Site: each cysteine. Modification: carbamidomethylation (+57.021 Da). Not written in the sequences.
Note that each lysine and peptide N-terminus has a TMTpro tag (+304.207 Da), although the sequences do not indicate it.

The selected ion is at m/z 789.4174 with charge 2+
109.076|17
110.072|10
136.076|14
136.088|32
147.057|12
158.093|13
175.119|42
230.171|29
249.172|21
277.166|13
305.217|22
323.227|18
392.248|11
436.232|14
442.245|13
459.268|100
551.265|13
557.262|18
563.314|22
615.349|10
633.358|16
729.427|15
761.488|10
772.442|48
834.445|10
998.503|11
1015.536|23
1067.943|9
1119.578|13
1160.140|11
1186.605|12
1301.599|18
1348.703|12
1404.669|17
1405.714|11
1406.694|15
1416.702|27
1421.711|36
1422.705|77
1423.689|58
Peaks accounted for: 175.119 y1 +R; 459.268 y4 +IGN; 1015.536 y10; 392.248 b1 +S; 563.314 b3 +GN; 1119.578 b9; 158.093 y1-NH3; 442.245 y4-NH3; 557.262 y5-NH3; 998.503 y10-NH3; 305.217 tag ion
Potential peptides: {"SGNPSSLGDIGNR": "90%"}
Mods: only the fixed ones
Elemental formula: C58[13C]7H109N19[15N]2O24
Theoretical neutral mass: 1576.8130 Da
Mass error: +4.6 ppm
Intensity explained: 32%
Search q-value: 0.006

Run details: Origin (species): Mus musculus. The sample was digested using trypsin. Instrument = Orbitrap Fusion Lumos.